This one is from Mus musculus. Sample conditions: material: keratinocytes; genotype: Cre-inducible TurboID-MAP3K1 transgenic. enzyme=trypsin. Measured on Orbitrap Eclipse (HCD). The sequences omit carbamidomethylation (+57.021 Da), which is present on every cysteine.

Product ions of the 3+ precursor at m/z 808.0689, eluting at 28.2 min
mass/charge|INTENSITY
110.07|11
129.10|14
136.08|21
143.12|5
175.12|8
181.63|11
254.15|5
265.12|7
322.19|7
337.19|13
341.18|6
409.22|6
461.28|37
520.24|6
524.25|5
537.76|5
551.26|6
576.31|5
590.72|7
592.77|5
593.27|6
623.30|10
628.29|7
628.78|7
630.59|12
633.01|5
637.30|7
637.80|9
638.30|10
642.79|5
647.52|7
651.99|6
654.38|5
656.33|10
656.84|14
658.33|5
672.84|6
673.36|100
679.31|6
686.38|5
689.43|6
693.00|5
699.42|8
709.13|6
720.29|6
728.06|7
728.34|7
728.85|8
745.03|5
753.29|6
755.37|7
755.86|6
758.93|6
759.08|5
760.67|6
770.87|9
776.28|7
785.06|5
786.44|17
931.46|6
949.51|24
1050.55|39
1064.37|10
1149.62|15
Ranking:
#1 ATVHDNKDGTYAVTYIPDKTGR (confidence 0.99)
Precursor error: -3.1 ppm
Matched intensity: 61%
Bonds covered: 12 of 21
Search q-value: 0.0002
Protein's organism: Mus musculus
Measured neutral mass: 2421.185 Da
Residues the ladder does not order: A1-H4, K7-T10, Y11-A12, K19-G21
Peak annotations: y1 175.12 | y4 461.28 | y5 576.31 | y6 673.36 | y6 2+ 337.19 | y7 786.44 | y8 949.51 | y9 1050.55 | y10 1149.62 | b4 409.22 | b5 524.25 | b6 638.30 | b10 2+ 520.24 | b12 2+ 637.30 | y6-NH3 656.33 | b3-H2O 254.15 | b11-H2O 2+ 592.77 | b11-NH3 2+ 593.27 | b12-H2O 2+ 628.29 | b12-NH3 2+ 628.78 | b14-H2O 2+ 728.34 | internal TY 265.12 | internal PDK 341.18 | immonium H 110.07 | immonium Y 136.08 | b12 2+ M+1 637.80 | b14-H2O 2+ M+1 728.85